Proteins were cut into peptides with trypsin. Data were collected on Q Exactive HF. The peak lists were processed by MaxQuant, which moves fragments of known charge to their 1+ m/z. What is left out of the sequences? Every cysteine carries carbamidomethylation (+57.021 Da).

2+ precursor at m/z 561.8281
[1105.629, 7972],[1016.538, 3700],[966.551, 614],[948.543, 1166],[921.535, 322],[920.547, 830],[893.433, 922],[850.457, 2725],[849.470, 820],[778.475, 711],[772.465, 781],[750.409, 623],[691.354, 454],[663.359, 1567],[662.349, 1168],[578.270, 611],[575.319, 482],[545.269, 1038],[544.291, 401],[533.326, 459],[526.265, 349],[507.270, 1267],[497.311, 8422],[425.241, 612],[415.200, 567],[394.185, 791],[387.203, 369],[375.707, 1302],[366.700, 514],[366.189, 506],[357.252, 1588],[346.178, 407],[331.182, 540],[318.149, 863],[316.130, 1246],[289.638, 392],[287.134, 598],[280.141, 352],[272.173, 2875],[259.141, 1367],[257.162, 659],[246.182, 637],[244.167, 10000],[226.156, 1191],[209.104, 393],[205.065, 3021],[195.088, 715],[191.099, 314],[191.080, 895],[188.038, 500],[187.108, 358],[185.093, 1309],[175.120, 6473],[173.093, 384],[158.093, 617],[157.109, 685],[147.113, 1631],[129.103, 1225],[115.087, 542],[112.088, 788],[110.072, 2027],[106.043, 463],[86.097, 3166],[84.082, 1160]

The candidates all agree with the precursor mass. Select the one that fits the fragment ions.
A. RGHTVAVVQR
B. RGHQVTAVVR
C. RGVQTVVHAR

Answer: B

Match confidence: very strong, 99%
Fragment ions: 110.072 is Imm-H, 112.088 is Imm-R-NH3, 157.109 is y1-H2O+, 158.093 is y1-NH3+, 175.120 is y1+, 257.162 is y2-NH3+, 331.182 is b6-H2O++, 366.700 is b7-H2O++, 375.707 is b7++, 425.241 is b8++, 662.349 is b6-NH3+, 750.409 is b7+, 772.465 is y7+, 849.470 is b8+, 920.547 is a9+, 948.543 is b9+, 966.551 is y9+